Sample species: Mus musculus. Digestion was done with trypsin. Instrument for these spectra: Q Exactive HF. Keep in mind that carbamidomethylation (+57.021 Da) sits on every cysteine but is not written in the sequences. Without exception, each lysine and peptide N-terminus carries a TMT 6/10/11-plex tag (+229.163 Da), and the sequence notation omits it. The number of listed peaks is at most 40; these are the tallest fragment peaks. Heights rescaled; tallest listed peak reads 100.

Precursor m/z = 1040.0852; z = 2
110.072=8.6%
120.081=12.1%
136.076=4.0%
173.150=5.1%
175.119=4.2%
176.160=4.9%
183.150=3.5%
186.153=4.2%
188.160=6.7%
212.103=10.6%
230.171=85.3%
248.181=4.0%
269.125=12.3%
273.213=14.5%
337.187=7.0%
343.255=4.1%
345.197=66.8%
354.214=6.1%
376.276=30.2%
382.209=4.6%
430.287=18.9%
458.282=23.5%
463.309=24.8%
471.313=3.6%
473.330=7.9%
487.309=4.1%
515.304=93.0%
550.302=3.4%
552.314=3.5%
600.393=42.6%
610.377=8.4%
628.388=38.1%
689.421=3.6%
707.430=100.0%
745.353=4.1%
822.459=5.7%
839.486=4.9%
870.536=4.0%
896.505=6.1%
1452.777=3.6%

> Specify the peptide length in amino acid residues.
15 amino acid residues.

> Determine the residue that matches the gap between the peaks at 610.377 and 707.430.
With a residue mass of 97.053, proline (P) matches the gap of 97.053.

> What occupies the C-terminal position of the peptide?
Lysine, symbol K.

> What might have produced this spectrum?
DIGLPNGLTFDPFSK - almost certain, 99%

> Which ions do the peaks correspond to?
Imm-F: 120.081
internal PN: 212.103
whole tag: 230.171
internal PNG: 269.125
b1: 345.197
y1: 376.276
internal GLPN: 382.209
a2: 430.287
b2: 458.282
y2: 463.309
a3: 487.309
b3: 515.304
a4: 600.393
y3: 610.377
b4: 628.388
y4-H2O: 689.421
y4: 707.430
y5: 822.459
b6: 839.486
b7: 896.505

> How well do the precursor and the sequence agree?
Calc. m/z 1040.0800, error +5.0 ppm.

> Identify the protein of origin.
Nidogen-2 (Nid2, O88322), residues 1300 to 1314; it is shared, with other genes numbering 1.